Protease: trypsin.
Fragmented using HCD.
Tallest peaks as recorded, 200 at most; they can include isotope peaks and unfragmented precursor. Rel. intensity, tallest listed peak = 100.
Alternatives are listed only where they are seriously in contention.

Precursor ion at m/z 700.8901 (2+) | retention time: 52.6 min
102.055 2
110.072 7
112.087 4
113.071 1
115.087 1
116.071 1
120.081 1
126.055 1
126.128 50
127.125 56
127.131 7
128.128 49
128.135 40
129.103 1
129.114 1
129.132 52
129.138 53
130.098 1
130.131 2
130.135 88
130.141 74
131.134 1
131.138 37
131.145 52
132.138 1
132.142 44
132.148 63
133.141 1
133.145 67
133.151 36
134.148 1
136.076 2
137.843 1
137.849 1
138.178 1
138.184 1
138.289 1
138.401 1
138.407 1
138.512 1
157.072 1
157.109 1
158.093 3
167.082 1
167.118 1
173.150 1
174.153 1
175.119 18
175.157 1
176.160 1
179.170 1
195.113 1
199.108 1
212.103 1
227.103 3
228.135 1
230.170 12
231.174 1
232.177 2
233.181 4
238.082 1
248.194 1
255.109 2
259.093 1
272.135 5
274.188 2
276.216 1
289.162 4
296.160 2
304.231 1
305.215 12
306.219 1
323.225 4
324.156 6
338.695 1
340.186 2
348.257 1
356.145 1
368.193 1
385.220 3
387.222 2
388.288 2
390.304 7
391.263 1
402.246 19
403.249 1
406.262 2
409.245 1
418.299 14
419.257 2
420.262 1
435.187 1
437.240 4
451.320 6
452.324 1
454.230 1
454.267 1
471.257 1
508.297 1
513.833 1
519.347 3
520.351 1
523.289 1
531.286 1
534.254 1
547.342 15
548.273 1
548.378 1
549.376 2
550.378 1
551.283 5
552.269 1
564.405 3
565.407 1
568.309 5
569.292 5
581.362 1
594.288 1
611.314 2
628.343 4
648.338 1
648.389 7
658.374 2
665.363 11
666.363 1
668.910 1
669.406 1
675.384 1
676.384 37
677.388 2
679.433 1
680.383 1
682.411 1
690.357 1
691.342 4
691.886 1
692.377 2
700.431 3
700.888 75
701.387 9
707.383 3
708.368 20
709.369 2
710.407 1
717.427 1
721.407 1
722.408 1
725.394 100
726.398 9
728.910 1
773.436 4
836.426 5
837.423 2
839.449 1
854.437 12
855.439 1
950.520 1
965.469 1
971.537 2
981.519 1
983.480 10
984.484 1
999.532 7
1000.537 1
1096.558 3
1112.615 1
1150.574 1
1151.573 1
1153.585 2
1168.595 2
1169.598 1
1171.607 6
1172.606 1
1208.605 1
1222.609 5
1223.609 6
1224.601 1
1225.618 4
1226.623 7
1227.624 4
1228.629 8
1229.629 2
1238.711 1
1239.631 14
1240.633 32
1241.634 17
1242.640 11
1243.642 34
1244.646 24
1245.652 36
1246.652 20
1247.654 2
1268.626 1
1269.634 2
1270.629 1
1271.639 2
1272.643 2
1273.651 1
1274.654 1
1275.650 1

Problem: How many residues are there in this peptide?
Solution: 9 residues in total.

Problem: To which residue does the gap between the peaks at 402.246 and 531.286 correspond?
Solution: Between the peaks lies a gap of 129.040, matching glutamate (E), for which the residue mass is 129.043.

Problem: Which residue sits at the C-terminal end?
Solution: Arginine (R)

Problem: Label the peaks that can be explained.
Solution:
- 725.394: y6
- 130.135: reporter
- 700.888: precursor^2
- 130.141: reporter
- 133.145: reporter
- 132.148: reporter
- 127.125: reporter
- 129.138: reporter
- 129.132: reporter
- 131.145: reporter
- 126.128: reporter
- 128.128: reporter
- 132.142: reporter
- 128.135: reporter
- 676.384: b3
- 131.138: reporter
- 133.151: reporter
- 708.368: y6-17
- 402.246: y3
- 175.119: y1
- 547.342: b2
- 418.299: b1
- 854.437: y7
- 305.215: cleaved tag
- 983.480: y8
- 701.387: precursor^2 isotope
- 726.398: y6 isotope
- 999.532: b6
- 648.389: a3
- 390.304: a1
- 127.131: reporter
- 324.156: internal EPP
- 836.426: y7-18
- 272.135: y2-17
- 551.283: internal PPELN
- 628.343: y5
- 437.240: internal PPEL
- 289.162: y2
- 773.436: b4
- 112.087: immonium R-17
- 227.103: internal EP
- 519.347: a2
- 707.383: y6-18
- 385.220: y3-17
- 158.093: y1-17
- 837.423: y7-18 isotope
- 611.314: y5-17
- 709.369: y6-17 isotope
- 692.377: precursor-17^2
- 677.388: b3 isotope
- 130.131: reporter
- 102.055: immonium E
- 340.186: internal PEL
- 658.374: b3-18
- 971.537: a6
- 965.469: y8-18
- 531.286: y4
- 195.113: internal PP
- 228.135: internal LN
- 454.230: internal PELN
- 134.148: reporter
- 855.439: y7 isotope
- 691.886: precursor-18^2
- 133.141: reporter
- 199.108: internal EP-28
- 1112.615: b7
- 984.484: y8 isotope
- 132.138: reporter
- 157.109: y1-18
- 131.134: reporter
- 403.249: y3 isotope
- 167.118: internal PP-28
- 1000.537: b6 isotope
- 356.145: internal EEP
- 259.093: internal EE
- 306.219: cleaved tag isotope
- 129.114: immonium R
- 520.351: a2 isotope
- 981.519: b6-18

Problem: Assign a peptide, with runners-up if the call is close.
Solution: (+304.21)-LEEPPELNR [99%]

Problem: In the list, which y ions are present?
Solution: y1, y2, y3, y4, y5, y6, y7 and y8.